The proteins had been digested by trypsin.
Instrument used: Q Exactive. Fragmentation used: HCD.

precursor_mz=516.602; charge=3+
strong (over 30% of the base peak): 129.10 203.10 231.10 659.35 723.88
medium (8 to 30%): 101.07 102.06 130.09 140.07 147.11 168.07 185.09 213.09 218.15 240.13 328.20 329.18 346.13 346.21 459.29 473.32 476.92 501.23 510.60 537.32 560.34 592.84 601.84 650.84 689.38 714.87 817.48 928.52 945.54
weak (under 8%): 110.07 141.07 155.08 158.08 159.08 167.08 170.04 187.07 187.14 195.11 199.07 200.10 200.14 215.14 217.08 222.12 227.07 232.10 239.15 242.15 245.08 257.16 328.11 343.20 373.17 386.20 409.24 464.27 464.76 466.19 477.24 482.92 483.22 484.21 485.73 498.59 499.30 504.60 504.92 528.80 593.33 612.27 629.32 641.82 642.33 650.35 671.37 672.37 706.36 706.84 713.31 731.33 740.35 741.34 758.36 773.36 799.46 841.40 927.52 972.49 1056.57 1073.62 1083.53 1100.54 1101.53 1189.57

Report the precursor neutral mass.
1546.784 Da = 3 × (m/z − 1.00728).

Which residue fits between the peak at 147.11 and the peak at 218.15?
Subtraction gives 71.04, which matches the residue mass of alanine (A) (71.04).

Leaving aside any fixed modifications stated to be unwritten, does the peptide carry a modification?
No, none to report.

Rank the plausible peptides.
TEDEKQKETIQAK 0.99

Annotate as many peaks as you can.
y1 (147.11); y2 (218.15); y3 (346.21); y4 (459.29); y5 (560.34); y6 (689.38); y7 (817.48); y7^2 (409.24); y8 (945.54); y9^2 (537.32); y10^2 (601.84); y11^2 (659.35); y12^2 (723.88); y12^3 (482.92); b2 (231.10); b3 (346.13); b6 (731.33); y1-H2O (129.10); y1-NH3 (130.09); y2-H2O (200.14); y3-H2O (328.20); y3-NH3 (329.18); y6-H2O (671.37); y8-H2O (927.52); y8-NH3 (928.52); y8-H2O^2 (464.27); y8-NH3^2 (464.76); y10-H2O^2 (592.84); y10-NH3^2 (593.33); y11-H2O^2 (650.35); y11-NH3^2 (650.84); y12-H2O^2 (714.87); b2-H2O (213.09); b3-H2O (328.11); b6-H2O (713.31); b7-H2O (841.40); b8-H2O^2 (485.73); a2 (203.10); prec-H2O^3 (510.60); internal TI-CO (187.14); internal QA (200.10); internal TI (215.14); internal ED-CO (217.08); internal ED-H2O (227.07); internal IQ (242.15); internal ED (245.08); internal KQ (257.16); internal TIQ (343.20); internal DEK (373.17); internal EKQ (386.20); internal DEKQ (501.23); imm(Q) (101.07); imm(E) (102.06)